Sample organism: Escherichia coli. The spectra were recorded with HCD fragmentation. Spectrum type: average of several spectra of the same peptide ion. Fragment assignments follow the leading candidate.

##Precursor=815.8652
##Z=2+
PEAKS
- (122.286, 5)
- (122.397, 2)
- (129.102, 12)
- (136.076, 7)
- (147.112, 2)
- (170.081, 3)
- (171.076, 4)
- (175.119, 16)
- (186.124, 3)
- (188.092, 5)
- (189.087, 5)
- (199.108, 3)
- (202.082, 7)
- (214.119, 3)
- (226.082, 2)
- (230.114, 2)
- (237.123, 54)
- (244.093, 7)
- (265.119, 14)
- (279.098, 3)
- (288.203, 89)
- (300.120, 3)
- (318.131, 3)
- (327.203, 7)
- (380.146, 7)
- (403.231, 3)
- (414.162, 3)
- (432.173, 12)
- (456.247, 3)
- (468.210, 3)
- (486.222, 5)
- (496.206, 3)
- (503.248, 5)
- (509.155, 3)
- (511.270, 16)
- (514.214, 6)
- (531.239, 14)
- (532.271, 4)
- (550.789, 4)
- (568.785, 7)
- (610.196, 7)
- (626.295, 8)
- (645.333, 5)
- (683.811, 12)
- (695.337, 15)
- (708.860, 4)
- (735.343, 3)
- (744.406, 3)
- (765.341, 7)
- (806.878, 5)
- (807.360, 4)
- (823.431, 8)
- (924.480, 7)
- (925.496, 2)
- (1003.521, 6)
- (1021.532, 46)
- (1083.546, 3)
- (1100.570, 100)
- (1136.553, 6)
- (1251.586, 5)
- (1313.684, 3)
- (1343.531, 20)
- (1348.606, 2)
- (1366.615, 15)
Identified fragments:
m/z 288.20: y2
m/z 237.12: a2
m/z 1021.53: y8
m/z 1343.53: b11
m/z 511.27: y8++
m/z 175.12: y1
m/z 695.34: y5
m/z 1366.62: y11
m/z 265.12: b2
m/z 683.81: y11++
m/z 626.30: y10++
m/z 823.43: y6
m/z 765.34: y12++
m/z 610.20: b5
m/z 380.15: b3
m/z 568.79: y9++
m/z 327.20: int(PTK)
m/z 136.08: Y immonium
m/z 924.48: y7
m/z 1003.52: y8-H2O
m/z 1136.55: y9
m/z 1251.59: y10
m/z 532.27: y4
m/z 807.36: prec-NH3++
m/z 403.23: y3
m/z 199.11: int(PT)
m/z 509.16: int(YDDD)
m/z 279.10: int(YD)
m/z 925.50: y7 iso1
m/z 1348.61: y11-H2O
Putative peptide: TYDDDPTKYQ(+0.98)DLR - 99%
PTMs: deamidation on Q10
Molecular formula: C70H103N17O28
Monoisotopic mass: 1629.7158 Da
Explained intensity: 61%
Bond coverage: 12 of 12
Source protein: L-cystine-binding protein TcyJ (tcyJ, P0AEM9)
Species: Escherichia coli